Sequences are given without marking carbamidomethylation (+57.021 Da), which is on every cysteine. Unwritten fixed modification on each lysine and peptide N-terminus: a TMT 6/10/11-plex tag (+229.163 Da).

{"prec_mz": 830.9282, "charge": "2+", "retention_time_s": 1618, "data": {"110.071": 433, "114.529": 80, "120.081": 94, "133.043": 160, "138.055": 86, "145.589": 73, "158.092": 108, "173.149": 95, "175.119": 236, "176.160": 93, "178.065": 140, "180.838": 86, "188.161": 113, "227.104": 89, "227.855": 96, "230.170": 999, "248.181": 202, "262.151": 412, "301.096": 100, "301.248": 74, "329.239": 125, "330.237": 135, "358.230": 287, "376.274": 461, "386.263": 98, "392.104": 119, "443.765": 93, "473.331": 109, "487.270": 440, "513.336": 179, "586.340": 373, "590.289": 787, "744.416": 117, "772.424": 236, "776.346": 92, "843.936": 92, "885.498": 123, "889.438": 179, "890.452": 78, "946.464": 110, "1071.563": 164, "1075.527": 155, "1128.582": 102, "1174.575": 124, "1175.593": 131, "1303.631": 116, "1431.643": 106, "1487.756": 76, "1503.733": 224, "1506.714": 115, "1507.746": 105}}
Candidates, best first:
1) QEVWLAN(+0.98)GAAESR: high, 99%
Modifications: deamidation on N7; Formula: C69[13C]4H114N19[15N]O24; Theoretical neutral mass: 1659.8419 Da; Precursor error: -0.1 ppm; Matched intensity: 54%; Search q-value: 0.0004; Taxon: Homo sapiens; Residues the ladder does not order: A6-N7, A9-E11
Fragment ions: y1-NH3 = 158.092 | y1 = 175.119 | cleaved tag = 230.170 | y2 = 262.151 | a1 = 330.237 | b1 = 358.230 | b2 = 487.270 | b3 = 586.340 | y6 = 590.289 | b4 = 772.424 | y8 = 776.346 | b5 = 885.498 | y9 = 889.438 | b7 = 1071.563 | y10 = 1075.527 | b8 = 1128.582 | y11 = 1174.575 | y12 = 1303.631

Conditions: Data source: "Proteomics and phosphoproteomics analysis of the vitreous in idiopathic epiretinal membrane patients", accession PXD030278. The sample originates from Homo sapiens. Vitreous lysed with protease and phosphatase inhibitors, acetone-precipitated, trypsin-digested, TMT-labelled, high-pH RP fractionated into 9 fractions, IMAC phosphopeptide enrichment; nanoLC-MS/MS on Orbitrap Exploris 480 with FAIMS, DDA HCD. Recorded for this sample: material: vitreous humor. The digesting enzyme was trypsin. The instrument in this experiment was Orbitrap Exploris 480; ions were fragmented by HCD.